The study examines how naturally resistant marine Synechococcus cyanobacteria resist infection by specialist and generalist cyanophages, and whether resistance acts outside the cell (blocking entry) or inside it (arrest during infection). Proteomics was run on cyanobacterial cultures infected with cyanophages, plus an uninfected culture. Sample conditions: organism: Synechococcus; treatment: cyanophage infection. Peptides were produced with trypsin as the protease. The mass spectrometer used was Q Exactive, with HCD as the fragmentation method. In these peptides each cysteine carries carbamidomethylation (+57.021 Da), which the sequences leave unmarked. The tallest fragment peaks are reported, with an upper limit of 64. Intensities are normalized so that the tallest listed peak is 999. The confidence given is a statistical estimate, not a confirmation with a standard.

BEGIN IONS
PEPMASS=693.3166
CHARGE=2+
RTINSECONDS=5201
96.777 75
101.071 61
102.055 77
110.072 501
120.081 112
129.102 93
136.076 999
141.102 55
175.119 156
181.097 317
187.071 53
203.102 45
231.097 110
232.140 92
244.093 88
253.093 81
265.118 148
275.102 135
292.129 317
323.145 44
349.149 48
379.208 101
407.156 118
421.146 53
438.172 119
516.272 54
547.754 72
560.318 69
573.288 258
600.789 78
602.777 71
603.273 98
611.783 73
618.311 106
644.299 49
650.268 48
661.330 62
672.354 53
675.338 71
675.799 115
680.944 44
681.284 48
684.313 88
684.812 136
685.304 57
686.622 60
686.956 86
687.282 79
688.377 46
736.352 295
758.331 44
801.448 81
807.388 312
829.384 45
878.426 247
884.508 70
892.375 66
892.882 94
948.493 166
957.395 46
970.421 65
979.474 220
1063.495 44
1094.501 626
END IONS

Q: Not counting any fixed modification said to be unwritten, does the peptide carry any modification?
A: No modifications to list.

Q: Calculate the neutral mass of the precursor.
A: Neutral mass = 2 × (m/z − 1.00728) = 1384.619 Da.

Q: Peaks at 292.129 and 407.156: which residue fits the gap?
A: gap=115.027; residue=aspartate (D); residue mass=115.027

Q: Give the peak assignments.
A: y1 175.12; y2 232.14; y3 379.21; y4 516.27; y5 573.29; y6 736.35; y7 807.39; y8 878.43; y9 979.47; y10 1094.50; y10 2+ 547.75; y11 2+ 611.78; b2 292.13; b3 407.16; y11-H2O 2+ 602.78; y11-NH3 2+ 603.27; b2-NH3 275.10; prec-H2O 2+ 684.31; int QD 244.09; imm. Q 101.07; imm. H 110.07; imm. F 120.08; imm. Y 136.08; prec-H2O 2+ isotope 684.81

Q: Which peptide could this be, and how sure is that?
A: YQDTAAYGHFGR (0.99)